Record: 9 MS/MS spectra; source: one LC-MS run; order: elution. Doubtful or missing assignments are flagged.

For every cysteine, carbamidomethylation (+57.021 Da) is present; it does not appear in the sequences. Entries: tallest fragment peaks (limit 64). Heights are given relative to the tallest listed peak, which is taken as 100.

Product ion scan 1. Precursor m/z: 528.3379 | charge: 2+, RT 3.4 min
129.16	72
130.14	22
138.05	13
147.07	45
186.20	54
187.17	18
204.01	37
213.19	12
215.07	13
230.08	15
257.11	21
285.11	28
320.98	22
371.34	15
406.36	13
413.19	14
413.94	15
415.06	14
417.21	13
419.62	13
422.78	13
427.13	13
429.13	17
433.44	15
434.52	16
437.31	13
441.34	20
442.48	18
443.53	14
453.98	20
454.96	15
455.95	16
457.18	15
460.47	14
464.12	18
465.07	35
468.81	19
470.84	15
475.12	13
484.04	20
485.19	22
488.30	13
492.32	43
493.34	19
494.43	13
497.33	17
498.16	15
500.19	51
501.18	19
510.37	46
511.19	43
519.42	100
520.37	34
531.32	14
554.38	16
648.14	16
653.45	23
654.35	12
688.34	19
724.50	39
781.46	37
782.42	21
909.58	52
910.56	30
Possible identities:
  ARVQVVAGKK - very low, 30%
  ELLRLAGRK - very low, 10%
  none of these - low, 60%
Peak identities (best match): 147.07 (y1), 554.38 (b5), 653.45 (b6), 724.50 (b7), 781.46 (b8), 909.58 (b9), 129.16 (y1-H2O), 437.31 (b4-H2O), 519.42 (precursor-H2O 2+), 654.35 (b6 isotope), 782.42 (b8 isotope), 910.56 (b9 isotope)

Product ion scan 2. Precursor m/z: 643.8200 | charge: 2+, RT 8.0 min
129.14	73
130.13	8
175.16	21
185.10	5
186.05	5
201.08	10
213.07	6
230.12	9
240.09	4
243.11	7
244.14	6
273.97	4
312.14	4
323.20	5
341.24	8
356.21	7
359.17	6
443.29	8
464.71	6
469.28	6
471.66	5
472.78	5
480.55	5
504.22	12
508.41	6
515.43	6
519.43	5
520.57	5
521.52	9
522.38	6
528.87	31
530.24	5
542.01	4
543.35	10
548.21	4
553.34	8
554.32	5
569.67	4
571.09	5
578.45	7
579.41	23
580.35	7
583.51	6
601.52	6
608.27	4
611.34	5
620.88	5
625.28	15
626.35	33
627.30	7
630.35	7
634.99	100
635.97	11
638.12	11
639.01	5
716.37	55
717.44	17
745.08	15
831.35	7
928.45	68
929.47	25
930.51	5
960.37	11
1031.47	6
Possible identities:
  KDDAVPQSDGVR - very high, 99%
Elemental formula: C52H87N17O21 | Precursor mass error: -0.6 ppm | Intensity explained: 34% | Source protein: PHD finger protein 11 (PHF11, Q9UIL8)
Peak identities: 175.16 (y1), 928.45 (y9), 359.17 (b3), 626.35 (b6), 341.24 (b3-H2O), 608.27 (b6-H2O), 634.99 (precursor-H2O 2+), 627.30 (b6 isotope), 929.47 (y9 isotope)

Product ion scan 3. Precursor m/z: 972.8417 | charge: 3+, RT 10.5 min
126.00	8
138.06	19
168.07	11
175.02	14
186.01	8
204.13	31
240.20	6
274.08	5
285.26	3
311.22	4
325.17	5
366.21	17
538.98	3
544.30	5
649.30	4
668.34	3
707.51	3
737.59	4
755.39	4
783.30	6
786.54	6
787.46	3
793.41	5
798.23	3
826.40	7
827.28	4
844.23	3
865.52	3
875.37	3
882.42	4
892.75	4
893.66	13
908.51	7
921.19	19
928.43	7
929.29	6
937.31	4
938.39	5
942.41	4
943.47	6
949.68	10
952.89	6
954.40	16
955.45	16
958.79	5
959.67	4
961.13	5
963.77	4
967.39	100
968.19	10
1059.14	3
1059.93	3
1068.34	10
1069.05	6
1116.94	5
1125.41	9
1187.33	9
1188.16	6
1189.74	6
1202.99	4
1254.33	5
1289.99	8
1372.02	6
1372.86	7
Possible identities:
  APAVAEENPKESKPQAGTARPQDVNRR - high, 90%
Elemental formula: C121H202N42O42 | Precursor mass error: +2.4 ppm | Intensity explained: 17% | Source protein: Insulin-like growth factor-binding protein 6 (IGFBP6, P24592)
Peak identities: 175.02 (y1), 544.30 (y4), 955.45 (y17 2+), 1068.34 (y19 2+), 1125.41 (y20 2+), 1189.74 (y21 2+), 1254.33 (y22 2+), 1289.99 (y23 2+), 240.20 (b3), 668.34 (b7), 1187.33 (b23 2+)

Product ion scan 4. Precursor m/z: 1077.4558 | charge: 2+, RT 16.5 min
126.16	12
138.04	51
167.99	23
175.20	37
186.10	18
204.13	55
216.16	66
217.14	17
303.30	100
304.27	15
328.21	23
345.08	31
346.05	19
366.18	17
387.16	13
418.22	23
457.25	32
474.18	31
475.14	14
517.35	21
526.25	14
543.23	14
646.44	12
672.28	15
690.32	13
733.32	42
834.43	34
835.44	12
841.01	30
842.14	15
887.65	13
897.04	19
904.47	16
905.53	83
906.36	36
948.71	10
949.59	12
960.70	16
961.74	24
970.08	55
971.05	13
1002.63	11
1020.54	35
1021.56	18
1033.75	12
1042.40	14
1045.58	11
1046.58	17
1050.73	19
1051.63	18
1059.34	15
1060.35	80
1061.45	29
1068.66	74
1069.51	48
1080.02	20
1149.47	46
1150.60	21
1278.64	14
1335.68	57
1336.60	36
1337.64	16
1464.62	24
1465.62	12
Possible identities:
  SQEESEEGEEDATSEVDKR - very high, 99%
Elemental formula: C83H132N24O43 | Precursor mass error: +4.2 ppm | Intensity explained: 60% | Source protein: Secretogranin-1 (CHGB, P05060)
Peak identities: 175.20 (y1), 303.30 (y2), 418.22 (y3), 517.35 (y4), 646.44 (y5), 733.32 (y6), 834.43 (y7), 905.53 (y8), 1020.54 (y9), 1149.47 (y10), 1278.64 (y11), 1335.68 (y12), 1464.62 (y13), 841.01 (y15 2+), 970.08 (y17 2+), 216.16 (b2), 345.08 (b3), 474.18 (b4), 690.32 (b6), 328.21 (b3-NH3), 457.25 (b4-NH3), 543.23 (b5-H2O), 672.28 (b6-H2O), 1068.66 (precursor-H2O 2+), 475.14 (b4 isotope), 835.44 (y7 isotope), 906.36 (y8 isotope), 1021.56 (y9 isotope), 1150.60 (y10 isotope), 1336.60 (y12 isotope), 1465.62 (y13 isotope)

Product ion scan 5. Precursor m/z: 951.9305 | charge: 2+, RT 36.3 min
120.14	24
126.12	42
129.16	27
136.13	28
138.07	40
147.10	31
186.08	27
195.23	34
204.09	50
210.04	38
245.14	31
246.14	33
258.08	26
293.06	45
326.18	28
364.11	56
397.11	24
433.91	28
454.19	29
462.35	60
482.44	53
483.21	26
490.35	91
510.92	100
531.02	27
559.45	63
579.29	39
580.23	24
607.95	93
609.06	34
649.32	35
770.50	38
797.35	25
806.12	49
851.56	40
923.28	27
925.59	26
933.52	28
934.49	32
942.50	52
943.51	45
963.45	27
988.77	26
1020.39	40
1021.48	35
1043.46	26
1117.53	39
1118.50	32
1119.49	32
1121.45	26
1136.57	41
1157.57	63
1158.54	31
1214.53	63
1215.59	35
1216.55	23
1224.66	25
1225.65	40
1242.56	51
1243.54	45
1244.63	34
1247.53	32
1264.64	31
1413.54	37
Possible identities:
  YEAFQQGHCYEPFVK - very high, 99%
Elemental formula: C88H119N21O25S | Precursor mass error: +3.0 ppm | Intensity explained: 24% | Source protein: Seizure protein 6 homolog (SEZ6, Q53EL9)
Peak identities: 147.10 (y1), 246.14 (y2), 490.35 (y4), 942.50 (y7), 1136.57 (y9), 1264.64 (y10), 770.50 (y12 2+), 806.12 (y13 2+), 293.06 (b2), 364.11 (b3), 1121.45 (b9), 1413.54 (b11), 129.16 (y1-H2O), 933.52 (a8), 120.14 (imm. F)

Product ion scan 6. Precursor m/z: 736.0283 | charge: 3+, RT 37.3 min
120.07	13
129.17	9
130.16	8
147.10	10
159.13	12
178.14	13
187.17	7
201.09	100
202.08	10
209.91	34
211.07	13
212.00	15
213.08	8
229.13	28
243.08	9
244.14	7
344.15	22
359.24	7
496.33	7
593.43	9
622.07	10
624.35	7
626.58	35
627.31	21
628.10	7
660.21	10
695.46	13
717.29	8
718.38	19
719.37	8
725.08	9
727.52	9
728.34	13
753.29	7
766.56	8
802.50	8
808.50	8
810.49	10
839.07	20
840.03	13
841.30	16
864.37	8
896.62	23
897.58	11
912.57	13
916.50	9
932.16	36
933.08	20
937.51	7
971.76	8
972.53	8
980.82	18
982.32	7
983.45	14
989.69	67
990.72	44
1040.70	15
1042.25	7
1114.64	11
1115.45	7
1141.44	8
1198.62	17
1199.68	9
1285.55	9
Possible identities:
  DLDADGNGHLSSSELAQHVLK - very high, 99%
Elemental formula: C92H148N28O35 | Precursor mass error: -1.4 ppm | Intensity explained: 48% | Source protein: Follistatin-related protein 4 (FSTL4, Q6MZW2)
Peak identities: 147.10 (y1), 359.24 (y3), 496.33 (y4), 624.35 (y5), 695.46 (y6), 808.50 (y7), 937.51 (y8), 1198.62 (y11), 725.08 (y13 2+), 753.29 (y14 2+), 810.49 (y15 2+), 839.07 (y16 2+), 896.62 (y17 2+), 932.16 (y18 2+), 989.69 (y19 2+), 660.21 (y19 3+), 229.13 (b2), 344.15 (b3), 129.17 (y1-H2O), 243.08 (y2-NH3), 626.58 (b13-H2O 2+), 201.09 (a2), 1199.68 (y11 isotope)

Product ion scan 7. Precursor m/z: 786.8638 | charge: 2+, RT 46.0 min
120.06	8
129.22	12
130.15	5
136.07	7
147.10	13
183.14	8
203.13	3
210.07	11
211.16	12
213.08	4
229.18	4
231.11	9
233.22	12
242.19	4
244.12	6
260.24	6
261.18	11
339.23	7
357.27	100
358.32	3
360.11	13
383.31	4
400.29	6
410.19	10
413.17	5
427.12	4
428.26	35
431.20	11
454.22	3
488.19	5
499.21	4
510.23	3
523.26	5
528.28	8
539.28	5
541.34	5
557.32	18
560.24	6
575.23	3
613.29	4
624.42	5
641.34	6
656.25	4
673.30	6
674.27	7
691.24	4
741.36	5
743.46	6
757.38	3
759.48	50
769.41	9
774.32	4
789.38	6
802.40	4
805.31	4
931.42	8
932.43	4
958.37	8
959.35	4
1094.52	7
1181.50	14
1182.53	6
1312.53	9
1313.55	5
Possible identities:
  IFMSYEEICPQR - high, 90%
Elemental formula: C69H105N17O21S2 | Precursor mass error: +1.2 ppm | Intensity explained: 21% | Source protein: Follistatin-related protein 4 (FSTL4, Q6MZW2)
Peak identities: 400.29 (y3), 560.24 (y4), 673.30 (y5), 802.40 (y6), 931.42 (y7), 1094.52 (y8), 1181.50 (y9), 1312.53 (y10), 261.18 (b2), 383.31 (y3-NH3), 656.25 (y5-NH3), 624.42 (b5-H2O), 233.22 (a2), 120.06 (imm. F), 136.07 (imm. Y), 932.43 (y7 isotope), 1182.53 (y9 isotope), 1313.55 (y10 isotope)

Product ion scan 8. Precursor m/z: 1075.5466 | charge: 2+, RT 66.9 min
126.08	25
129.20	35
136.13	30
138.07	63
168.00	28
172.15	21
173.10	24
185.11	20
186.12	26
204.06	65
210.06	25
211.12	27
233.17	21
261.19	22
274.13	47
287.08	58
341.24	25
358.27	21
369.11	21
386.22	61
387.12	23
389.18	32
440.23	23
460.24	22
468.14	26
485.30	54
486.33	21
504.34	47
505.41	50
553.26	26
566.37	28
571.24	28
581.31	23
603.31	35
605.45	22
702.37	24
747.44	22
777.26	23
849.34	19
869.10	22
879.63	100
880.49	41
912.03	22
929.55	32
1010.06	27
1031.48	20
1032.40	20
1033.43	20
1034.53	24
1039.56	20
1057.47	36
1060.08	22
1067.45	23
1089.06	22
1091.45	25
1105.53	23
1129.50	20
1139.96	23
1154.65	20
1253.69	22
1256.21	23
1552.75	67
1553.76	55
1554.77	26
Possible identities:
  NGDVVIPSDYFQIVGGSNLR - high, 90%
Elemental formula: C95H148N26O31 | Precursor mass error: -0.8 ppm | Intensity explained: 26% | Source protein: Netrin receptor DCC (DCC, P43146)
Peak identities: 603.31 (y6), 702.37 (y7), 1253.69 (y11), 1552.75 (y14), 172.15 (b2), 287.08 (b3), 386.22 (b4), 485.30 (b5), 369.11 (b4-NH3), 468.14 (b5-NH3), 581.31 (b6-NH3), 136.13 (imm. Y), 486.33 (b5 isotope), 1553.76 (y14 isotope)

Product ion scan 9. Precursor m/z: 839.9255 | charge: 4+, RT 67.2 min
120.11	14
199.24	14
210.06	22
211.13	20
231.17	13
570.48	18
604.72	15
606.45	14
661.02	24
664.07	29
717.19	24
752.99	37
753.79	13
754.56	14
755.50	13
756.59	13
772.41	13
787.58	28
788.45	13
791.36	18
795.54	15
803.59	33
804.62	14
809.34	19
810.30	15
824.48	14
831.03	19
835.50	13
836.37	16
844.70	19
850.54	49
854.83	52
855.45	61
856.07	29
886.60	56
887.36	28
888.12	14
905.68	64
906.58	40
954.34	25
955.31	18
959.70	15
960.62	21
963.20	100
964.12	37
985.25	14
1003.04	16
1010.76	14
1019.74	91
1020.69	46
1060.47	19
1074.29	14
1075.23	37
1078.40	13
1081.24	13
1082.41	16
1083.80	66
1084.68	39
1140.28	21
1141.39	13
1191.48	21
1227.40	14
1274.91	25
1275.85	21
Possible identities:
  FTLSCAEPATLQLDTPVADDRWHMVLLTR - high, 90%
Elemental formula: C148H234N40O45S2 | Precursor mass error: +1.1 ppm | Intensity explained: 40% | Source protein: Neurexin-2 (NRXN2, Q9P2S2)
Peak identities: 606.45 (y9 2+), 664.07 (y10 2+), 855.45 (y14 2+), 570.48 (y14 3+), 905.68 (y15 2+), 963.20 (y16 2+), 1019.74 (y17 2+), 1083.80 (y18 2+), 1140.28 (y19 2+), 1274.91 (y22 2+), 850.54 (y22 3+), 809.34 (b7), 1078.40 (b10), 1191.48 (b11), 231.17 (b2-H2O), 791.36 (b7-H2O), 1060.47 (b10-H2O), 835.50 (precursor-H2O 4+), 120.11 (imm. F)

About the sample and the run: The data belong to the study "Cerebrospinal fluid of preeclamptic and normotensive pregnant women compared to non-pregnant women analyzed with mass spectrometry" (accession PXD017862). Sample organism: Homo sapiens. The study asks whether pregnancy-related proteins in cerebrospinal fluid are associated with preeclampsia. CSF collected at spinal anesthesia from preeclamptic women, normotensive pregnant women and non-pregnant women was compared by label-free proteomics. Experimental condition: material: cerebrospinal fluid; clinical group: preeclampsia. Protease for the digest: trypsin. Acquisition instrument: Orbitrap Fusion Lumos. Fragments were measured at unit resolution, so match them within 0.5 m/z.